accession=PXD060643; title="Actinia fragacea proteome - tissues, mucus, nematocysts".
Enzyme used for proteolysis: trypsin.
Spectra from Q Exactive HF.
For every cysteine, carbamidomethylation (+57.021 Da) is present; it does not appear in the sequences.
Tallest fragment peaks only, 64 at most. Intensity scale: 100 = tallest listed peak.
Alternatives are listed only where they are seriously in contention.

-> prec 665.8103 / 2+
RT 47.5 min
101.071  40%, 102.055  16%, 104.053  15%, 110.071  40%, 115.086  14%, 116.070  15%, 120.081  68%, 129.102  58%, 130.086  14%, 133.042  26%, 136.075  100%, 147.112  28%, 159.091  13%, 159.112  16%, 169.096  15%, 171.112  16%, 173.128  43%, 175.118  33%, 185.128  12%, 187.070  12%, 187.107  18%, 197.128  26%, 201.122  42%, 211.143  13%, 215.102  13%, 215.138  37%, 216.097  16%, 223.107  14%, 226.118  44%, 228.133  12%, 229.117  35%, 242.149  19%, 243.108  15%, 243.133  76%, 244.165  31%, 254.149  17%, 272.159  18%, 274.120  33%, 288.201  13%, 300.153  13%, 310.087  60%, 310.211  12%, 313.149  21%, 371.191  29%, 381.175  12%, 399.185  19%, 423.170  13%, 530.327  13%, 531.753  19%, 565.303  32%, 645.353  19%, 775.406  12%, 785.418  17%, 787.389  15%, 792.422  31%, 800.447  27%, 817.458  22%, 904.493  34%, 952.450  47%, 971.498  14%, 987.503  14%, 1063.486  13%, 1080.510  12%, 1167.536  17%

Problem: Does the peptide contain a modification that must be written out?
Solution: No, none to report.

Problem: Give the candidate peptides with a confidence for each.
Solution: {"YSQCFDELIR": "99%"}

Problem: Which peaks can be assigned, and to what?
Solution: 136.075 is Y immonium, 120.081 is F immonium, 952.450 is y7, 101.071 is Q immonium, 175.118 is y1, 792.422 is y6, 133.042 is C(cam) immonium, 531.753 is y8-H2O++, 645.353 is y5, 1167.536 is y9, 102.055 is E immonium, 223.107 is a2, 530.327 is y4, 288.201 is y2, 1063.486 is y8-NH3, 1080.510 is y8

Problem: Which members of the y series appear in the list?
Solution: y1, y2, y4, y5, y6, y7, y8 and y9.